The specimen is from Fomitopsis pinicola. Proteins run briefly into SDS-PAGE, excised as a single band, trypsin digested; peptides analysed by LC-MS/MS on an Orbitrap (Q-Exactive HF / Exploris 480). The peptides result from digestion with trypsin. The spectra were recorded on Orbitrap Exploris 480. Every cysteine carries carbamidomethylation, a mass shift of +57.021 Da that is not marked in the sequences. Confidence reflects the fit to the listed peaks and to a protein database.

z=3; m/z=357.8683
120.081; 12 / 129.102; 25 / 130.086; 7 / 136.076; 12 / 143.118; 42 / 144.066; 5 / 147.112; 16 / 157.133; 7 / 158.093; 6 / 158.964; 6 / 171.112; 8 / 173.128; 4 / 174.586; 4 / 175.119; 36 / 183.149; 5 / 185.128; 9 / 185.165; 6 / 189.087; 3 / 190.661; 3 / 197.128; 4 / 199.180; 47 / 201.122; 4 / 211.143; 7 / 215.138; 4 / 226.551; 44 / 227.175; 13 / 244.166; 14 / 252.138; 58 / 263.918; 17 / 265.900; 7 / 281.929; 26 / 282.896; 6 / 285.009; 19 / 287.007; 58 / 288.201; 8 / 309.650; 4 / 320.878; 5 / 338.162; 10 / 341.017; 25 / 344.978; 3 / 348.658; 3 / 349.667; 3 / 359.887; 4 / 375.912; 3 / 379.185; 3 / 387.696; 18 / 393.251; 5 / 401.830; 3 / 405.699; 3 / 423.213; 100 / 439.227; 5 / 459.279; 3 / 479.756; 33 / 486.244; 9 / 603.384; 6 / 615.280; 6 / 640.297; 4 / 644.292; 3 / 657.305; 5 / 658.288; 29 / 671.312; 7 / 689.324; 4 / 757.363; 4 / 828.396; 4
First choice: IIAVGDGRDR
Confidence: 99%
Could also be: nothing close
Error: -0.2 ppm
Matched intensity: 51%
Cleavages seen: 7 of 9
Protein match: Anaphase-promoting complex subunit 4-like WD40 domain-containing protein (FOMPIDRAFT_1023695, S8FGL1)
Location: 115-124
Stretches of unproven order: G7-D9
Marked peaks:
ion	m/z
y1 +R	175.119
y4++ +GRD	252.138
y5++ +D	309.650
y6++ +G	338.162
y7++ +V	387.696
y8++ +A	423.213
y9++ +I	479.756
b2 +II	227.175
y1-NH3	158.093
y4-NH3	486.244
y6-H2O	657.305
y6-NH3	658.288
y7-NH3	757.363
y7-NH3++	379.185
y8-NH3	828.396
a2	199.180
internal AV-CO	143.118
internal IA-CO	157.133
internal AV	171.112
internal IA	185.128